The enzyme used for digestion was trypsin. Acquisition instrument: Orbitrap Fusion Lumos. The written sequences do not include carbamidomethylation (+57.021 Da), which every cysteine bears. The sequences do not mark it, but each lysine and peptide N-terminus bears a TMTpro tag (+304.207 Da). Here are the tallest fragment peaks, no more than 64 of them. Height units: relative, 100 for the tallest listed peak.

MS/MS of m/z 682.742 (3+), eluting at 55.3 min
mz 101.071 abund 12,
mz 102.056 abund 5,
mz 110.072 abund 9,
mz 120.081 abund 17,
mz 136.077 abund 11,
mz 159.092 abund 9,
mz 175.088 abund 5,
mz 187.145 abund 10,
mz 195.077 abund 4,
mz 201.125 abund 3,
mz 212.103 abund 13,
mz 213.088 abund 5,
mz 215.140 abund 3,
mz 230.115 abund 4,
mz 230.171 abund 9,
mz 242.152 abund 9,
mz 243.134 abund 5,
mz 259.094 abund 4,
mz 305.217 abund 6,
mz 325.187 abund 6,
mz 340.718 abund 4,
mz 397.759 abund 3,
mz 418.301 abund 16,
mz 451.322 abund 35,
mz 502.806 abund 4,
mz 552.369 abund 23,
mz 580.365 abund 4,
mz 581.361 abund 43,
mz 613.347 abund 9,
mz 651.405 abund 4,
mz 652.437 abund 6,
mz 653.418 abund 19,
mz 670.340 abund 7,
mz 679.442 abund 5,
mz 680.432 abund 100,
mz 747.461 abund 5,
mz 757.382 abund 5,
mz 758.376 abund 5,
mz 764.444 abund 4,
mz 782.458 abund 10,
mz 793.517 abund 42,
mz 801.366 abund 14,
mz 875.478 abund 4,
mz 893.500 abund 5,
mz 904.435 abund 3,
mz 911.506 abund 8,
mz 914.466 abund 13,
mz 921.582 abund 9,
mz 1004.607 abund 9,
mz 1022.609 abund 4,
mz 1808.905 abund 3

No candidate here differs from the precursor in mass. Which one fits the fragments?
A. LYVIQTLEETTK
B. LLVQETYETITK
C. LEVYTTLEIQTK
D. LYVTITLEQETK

It is A, LYVIQTLEETTK. The number of matched b and y ions is 10 for A, 3 for B, 6 for C and 5 for D.

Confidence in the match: almost certain, 99%
Assigned peaks:
- 680.432: b3
- 581.361: b2
- 793.517: b4
- 451.322: y1
- 552.369: y2
- 653.418: y3
- 418.301: b1
- 212.103: internal QT-H2O
- 101.071: immonium Q
- 136.077: immonium Y
- 782.458: y4
- 187.145: internal TL-CO
- 242.152: internal IQ
- 1004.607: b6-H2O
- 921.582: b5
- 911.506: y5
- 652.437: a3
- 305.217: cleaved tag
- 243.134: internal LE
- 102.056: immonium E
- 893.500: y5-H2O
- 259.094: internal EE
- 230.115: internal QT
- 764.444: y4-H2O
- 215.140: internal TL